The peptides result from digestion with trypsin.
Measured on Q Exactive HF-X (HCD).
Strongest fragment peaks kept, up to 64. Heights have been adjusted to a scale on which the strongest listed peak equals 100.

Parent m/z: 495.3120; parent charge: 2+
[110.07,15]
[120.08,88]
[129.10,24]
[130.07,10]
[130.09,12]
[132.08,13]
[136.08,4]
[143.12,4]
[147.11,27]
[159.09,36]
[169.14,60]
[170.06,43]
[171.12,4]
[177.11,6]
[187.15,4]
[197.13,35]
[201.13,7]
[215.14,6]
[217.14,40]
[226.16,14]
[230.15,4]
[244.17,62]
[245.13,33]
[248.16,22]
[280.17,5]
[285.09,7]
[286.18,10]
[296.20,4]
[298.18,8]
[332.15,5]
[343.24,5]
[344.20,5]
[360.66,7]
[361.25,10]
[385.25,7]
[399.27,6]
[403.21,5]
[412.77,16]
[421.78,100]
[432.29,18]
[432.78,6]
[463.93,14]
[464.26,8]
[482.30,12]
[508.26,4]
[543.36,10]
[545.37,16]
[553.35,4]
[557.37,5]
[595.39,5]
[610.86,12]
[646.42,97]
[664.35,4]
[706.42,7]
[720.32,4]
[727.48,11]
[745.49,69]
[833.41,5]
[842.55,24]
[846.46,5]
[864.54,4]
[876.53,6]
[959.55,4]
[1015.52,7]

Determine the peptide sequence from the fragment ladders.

Charge 2+ and m/z 495.3120 put the neutral mass of the precursor at 988.609 Da.

The y series goes from the C-terminus, and its starting value is water plus a proton (19.018):
y1 147.11: +128.09 = K
y2 248.16: +101.05 = T
y3 361.25: +113.09 = L/I
y4 432.29: +71.04 = A
y5 545.37: +113.08 = L/I
y6 646.42: +101.05 = T
y7 745.49: +99.07 = V
y8 842.55: +97.06 = P
End of the y ladder to MH+: 147.07 = F

b ladder, starting at 1.007 for a proton, read from the N-terminus:
b2 245.13: +244.12 = possibly F + P, or L/I + M
b3 344.20: +99.07 = V

It matches FPVTIALTK, which is 988.596 Da by calculation. The mass differences alone cannot distinguish L from I.

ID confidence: almost certain
Ions assigned:
* 147.11 = y1
* 248.16 = y2
* 361.25 = y3
* 432.29 = y4
* 545.37 = y5
* 646.42 = y6
* 745.49 = y7
* 842.55 = y8
* 421.78 = y8++
* 245.13 = b2
* 344.20 = b3
* 129.10 = y1-H2O
* 130.09 = y1-NH3
* 230.15 = y2-H2O
* 343.24 = y3-H2O
* 727.48 = y7-H2O
* 412.77 = y8-H2O++
* 217.14 = a2
* 169.14 = PV-CO internal
* 187.15 = TI-CO internal
* 197.13 = PV internal
* 201.13 = VT internal
* 215.14 = TI internal
* 280.17 = PVT-H2O internal
* 286.18 = TIA internal
* 298.18 = PVT internal
* 385.25 = VTIA internal
* 399.27 = TIAL internal
* 482.30 = PVTIA internal
* 595.39 = PVTIAL internal
* 120.08 = imm(F)